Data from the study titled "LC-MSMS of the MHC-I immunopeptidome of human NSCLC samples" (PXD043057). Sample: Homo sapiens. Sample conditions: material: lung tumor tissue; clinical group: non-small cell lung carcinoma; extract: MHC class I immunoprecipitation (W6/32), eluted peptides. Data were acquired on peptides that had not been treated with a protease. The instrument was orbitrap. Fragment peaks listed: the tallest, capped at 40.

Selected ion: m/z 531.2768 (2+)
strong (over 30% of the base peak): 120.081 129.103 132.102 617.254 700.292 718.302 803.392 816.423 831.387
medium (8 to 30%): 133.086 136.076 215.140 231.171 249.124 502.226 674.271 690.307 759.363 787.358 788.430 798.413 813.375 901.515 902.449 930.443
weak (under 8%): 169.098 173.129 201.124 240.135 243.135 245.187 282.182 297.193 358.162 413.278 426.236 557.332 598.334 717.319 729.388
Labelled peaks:
132.10 → y1
231.17 → y2
502.23 → b4
617.25 → b5
718.30 → b6
831.39 → b7
700.29 → b6-H2O
813.38 → b7-H2O
690.31 → a6
803.39 → a7
215.14 → internal-TL
Likeliest peptide: RETDDTLVL - 99%
Mods: none
Calculated monoisotopic mass: 1060.5401 Da
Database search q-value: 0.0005
From protein: DNA damage-binding protein 1 (DDB1, Q16531)
Protein's organism: Homo sapiens